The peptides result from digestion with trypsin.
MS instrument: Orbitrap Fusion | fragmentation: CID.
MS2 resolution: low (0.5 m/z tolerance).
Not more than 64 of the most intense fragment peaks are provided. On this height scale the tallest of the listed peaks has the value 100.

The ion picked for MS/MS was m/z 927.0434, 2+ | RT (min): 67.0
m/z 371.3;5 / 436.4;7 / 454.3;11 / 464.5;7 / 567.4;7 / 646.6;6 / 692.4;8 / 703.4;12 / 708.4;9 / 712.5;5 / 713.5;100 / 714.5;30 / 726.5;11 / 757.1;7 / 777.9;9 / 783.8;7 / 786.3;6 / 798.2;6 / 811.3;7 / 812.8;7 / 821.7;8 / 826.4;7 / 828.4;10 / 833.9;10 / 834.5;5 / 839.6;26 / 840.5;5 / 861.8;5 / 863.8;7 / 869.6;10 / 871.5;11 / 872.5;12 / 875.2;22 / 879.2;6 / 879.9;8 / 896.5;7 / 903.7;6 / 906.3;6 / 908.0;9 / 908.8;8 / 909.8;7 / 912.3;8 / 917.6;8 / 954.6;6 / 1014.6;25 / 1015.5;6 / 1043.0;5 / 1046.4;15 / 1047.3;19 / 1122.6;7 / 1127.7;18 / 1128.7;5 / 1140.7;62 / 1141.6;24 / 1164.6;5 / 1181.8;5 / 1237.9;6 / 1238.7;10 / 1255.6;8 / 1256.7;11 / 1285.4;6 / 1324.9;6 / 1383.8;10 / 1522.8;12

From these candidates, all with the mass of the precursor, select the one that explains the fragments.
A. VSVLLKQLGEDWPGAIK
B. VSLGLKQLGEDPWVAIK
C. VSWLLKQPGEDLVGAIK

Option B: VSLGLKQLGEDPWVAIK. Series b and y, matched ions: 3 for A, 16 for B and 2 for C.

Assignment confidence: confident
Fragment ions: y12(2+) (692.4), b7-H2O (708.4), y6 (713.5), y6+i (714.5), b7 (726.5), b8-H2O (821.7), y7 (828.4), y15(2+) (833.9), b8 (839.6), b8+i (840.5), b9 (896.5), y9 (1014.6), y9+i (1015.5), b11-H2O (1122.6), y10 (1127.7), y10+i (1128.7), b11 (1140.7), b11+i (1141.6), y11-NH3 (1238.7), y11 (1255.6), y12 (1383.8), b14 (1522.8)